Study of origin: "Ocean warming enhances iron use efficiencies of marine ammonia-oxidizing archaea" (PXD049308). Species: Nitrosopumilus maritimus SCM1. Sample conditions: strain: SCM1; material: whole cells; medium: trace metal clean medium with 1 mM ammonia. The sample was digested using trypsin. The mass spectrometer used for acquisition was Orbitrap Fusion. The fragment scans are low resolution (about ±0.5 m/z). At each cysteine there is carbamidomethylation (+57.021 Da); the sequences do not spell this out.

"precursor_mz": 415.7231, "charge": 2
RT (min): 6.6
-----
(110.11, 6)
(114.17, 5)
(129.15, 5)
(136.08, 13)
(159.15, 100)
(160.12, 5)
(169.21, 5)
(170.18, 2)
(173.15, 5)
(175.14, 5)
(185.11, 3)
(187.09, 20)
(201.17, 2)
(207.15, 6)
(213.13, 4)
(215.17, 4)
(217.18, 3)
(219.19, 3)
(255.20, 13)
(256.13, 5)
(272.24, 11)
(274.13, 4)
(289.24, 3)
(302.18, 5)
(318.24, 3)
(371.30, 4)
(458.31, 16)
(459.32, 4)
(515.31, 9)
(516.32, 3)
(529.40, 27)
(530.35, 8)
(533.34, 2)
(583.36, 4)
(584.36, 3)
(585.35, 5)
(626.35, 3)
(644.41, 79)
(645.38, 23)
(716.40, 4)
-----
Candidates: {"SVDASVPR": "99%"}
Calculated monoisotopic mass: 829.4294 Da
Bonds covered: 6 of 7
Residues the ladder does not order: S1-V2
Interpreted peaks:
| m/z | ion |
|---|---|
| 159.15 | a(2) |
| 644.41 | y(6) |
| 529.40 | y(5) |
| 645.38 | y(6) isotope |
| 187.09 | b(2) |
| 458.31 | y(4) |
| 255.20 | y(2)-NH3 |
| 272.24 | y(2) |
| 530.35 | y(5) isotope |
| 169.21 | b(2)-H2O |
| 175.14 | y(1) |
| 302.18 | b(3) |
| 371.30 | y(3) |
| 274.13 | a(3) |
| 459.32 | y(4) isotope |
| 626.35 | y(6)-H2O |